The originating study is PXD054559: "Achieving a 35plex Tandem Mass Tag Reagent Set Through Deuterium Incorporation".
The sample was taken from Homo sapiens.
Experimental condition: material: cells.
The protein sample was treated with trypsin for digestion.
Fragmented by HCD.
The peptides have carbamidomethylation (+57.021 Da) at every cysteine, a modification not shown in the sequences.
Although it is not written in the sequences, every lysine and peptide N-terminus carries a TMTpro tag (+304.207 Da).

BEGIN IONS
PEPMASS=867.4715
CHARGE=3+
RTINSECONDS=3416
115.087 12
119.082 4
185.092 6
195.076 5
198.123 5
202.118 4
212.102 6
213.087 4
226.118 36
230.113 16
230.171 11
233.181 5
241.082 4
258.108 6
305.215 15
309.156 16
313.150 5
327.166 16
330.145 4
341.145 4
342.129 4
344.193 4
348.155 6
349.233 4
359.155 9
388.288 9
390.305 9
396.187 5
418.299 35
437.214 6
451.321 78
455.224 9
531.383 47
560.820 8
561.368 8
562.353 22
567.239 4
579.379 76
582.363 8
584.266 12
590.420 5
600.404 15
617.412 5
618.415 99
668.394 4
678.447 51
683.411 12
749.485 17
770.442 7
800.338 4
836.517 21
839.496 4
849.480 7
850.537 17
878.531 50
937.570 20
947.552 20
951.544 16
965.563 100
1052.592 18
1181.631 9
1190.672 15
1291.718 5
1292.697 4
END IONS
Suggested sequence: LLSPYSPQTQETDSAVQK (confidence 0.99)
Formula: C102[13C]14H188N24[15N]4O38
Theoretical neutral mass: 2599.3990 Da
Explained intensity: 87%
Backbone bonds with an ion: 15 of 17
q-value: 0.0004
Protein match: Disco-interacting protein 2 homolog B (DIP2B, Q9P265)
Position in protein: 48-65
Order taken from the database: P4-Y5, P7-Q8
Annotated peaks:
- 185.092: internal SP
- 198.123: internal PQ-28
- 202.118: internal QT-28
- 212.102: internal QT-18
- 226.118: internal PQ
- 230.113: internal QT
- 258.108: internal QE
- 305.215: intact tag
- 309.156: internal PQT-18
- 313.150: internal SPQ
- 327.166: internal PQT
- 330.145: internal SPY-18
- 341.145: internal TQE-18
- 348.155: internal SPY
- 359.155: internal TQE
- 390.305: a1
- 418.299: b1
- 451.321: y1
- 455.224: internal PQTQ
- 531.383: b2
- 561.368: y2-18
- 562.353: y2-17
- 579.379: y2
- 584.266: internal PQTQE
- 590.420: a3
- 600.404: b3-18
- 618.415: b3
- 678.447: y3
- 749.485: y4
- 836.517: y5
- 850.537: a5
- 878.531: b5
- 937.570: a6
- 947.552: b6-18
- 951.544: y6
- 965.563: b6
- 1052.592: y7
- 1181.631: y8
- 1190.672: b8
- 1291.718: b9